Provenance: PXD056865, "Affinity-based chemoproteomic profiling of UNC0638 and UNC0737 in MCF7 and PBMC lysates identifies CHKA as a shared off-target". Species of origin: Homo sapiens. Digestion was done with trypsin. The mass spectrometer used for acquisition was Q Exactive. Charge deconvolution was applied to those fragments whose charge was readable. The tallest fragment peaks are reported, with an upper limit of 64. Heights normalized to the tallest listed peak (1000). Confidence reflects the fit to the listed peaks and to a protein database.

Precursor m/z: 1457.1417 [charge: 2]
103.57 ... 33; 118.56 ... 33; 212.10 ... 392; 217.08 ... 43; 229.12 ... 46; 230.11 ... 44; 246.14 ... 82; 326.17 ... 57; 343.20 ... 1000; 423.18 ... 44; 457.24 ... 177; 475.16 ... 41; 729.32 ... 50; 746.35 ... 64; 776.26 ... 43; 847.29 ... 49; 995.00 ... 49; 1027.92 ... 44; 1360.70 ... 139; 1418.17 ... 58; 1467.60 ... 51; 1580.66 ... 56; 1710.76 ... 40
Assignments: 246.14 y(2) +NL, 343.20 y(3) +P, 457.24 y(4) +N, 746.35 y(7) +GMT, 217.08 b(2) +SE, 776.26 b(7), 847.29 b(8) +A, 1467.60 b(13), 1027.92 b(18)++, 229.12 y(2)-NH3, 326.17 y(3)-NH3, 729.32 y(7)-NH3, 212.10 internal NP, 475.16 internal EC[Carbamidomethyl]QG
Sequence: SEDEEDAAKDTYIIEC[Carbamidomethyl]QGIGMTNPNL
How sure: 90%
Modifications: carbamidomethylation on C16
Molecular formula: C120H189N31O49S2
Calculated mass: 2912.2692 Da
Error: -0.1 ppm
Explained intensity: 81%
Backbone bonds with an ion: 9 of 25
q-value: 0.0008
Precursor neutral mass: 2912.269 Da